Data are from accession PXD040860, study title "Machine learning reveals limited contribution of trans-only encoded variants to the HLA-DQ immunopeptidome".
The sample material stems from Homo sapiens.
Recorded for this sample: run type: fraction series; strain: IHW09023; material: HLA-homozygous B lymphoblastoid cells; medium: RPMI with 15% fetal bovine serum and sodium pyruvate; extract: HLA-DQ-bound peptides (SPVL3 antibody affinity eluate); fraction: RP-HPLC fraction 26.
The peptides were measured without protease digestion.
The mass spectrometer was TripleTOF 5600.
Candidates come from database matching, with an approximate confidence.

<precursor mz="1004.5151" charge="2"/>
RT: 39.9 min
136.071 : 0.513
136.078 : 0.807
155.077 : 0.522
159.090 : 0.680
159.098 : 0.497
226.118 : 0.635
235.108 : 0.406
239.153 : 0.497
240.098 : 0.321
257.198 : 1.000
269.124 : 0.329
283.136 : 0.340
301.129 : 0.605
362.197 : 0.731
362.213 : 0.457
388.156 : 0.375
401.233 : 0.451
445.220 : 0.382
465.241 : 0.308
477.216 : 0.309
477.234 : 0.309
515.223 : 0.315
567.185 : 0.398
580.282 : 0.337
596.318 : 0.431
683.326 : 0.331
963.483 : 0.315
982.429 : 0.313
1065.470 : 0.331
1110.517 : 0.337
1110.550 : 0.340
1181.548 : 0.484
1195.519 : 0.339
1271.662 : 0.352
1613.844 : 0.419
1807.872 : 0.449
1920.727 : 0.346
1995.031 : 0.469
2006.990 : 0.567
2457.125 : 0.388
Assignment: LSWNLNGLQADLSSFKSQ
Est. probability: 0.90
Elemental formula: C89H138N24O29 | Calculated monoisotopic mass: 2007.0062 Da | Precursor mass error: +4.7 ppm | Share of listed intensity explained: 14% | Backbone bonds with an ion: 4 of 17 | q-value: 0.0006 | Source protein: Low affinity immunoglobulin epsilon Fc receptor (FCER2, P06734) | Protein positions: 109-126 | Protein's organism: Homo sapiens | Order not shown by the fragments: L1-S2, W3-L8, Q9-L12, S13-F15, K16-Q18
Annotated peaks:
* 159.090 = Imm-W
* 362.197 = y3
* 683.326 = y6
* 1110.550 = y10
* 1807.872 = y16